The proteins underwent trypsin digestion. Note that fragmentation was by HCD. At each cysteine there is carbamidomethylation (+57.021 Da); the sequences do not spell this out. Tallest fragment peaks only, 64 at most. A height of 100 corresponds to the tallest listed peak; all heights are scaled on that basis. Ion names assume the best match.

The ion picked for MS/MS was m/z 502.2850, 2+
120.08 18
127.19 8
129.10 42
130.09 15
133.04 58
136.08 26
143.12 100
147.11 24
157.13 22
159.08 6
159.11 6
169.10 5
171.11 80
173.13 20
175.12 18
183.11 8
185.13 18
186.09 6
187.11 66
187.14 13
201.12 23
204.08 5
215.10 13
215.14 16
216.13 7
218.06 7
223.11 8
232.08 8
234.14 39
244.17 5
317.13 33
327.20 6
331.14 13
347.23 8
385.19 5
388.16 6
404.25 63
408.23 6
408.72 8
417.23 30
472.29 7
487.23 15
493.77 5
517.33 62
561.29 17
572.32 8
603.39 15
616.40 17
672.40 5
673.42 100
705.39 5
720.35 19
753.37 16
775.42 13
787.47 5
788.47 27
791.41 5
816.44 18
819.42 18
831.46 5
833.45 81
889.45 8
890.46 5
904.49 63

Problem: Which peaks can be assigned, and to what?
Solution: 147.11 = y1+, 234.14 = y2+, 347.23 = y3+, 404.25 = y4+, 517.33 = y5+, 616.40 = y6+, 673.42 = y7+, 833.45 = y8+, 417.23 = y8++, 904.49 = y9+, 171.11 = b2+, 331.14 = b3+, 388.16 = b4+, 487.23 = b5+, 129.10 = y1-H2O+, 130.09 = y1-NH3+, 216.13 = y2-H2O+, 816.44 = y8-NH3+, 408.23 = y8-H2O++, 408.72 = y8-NH3++, 143.12 = a2+, 493.77 = precursor-NH3++, 173.13 = int IS-CO, 183.11 = int IS-H2O, 201.12 = int IS, 204.08 = int AC-CO, 218.06 = int CG, 232.08 = int AC, 317.13 = int CGV, 327.20 = int GVIG, 133.04 = imm(C(cam))

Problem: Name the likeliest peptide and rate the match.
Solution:
#1 VACGVIGISK - very high

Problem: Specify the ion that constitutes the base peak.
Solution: m/z 673.42 is assigned as y7+, that is, the last 7 residues (GVIGISK), charge 1+.

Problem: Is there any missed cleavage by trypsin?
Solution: No site was missed.

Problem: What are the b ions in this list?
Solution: b2, b3, b4 and b5.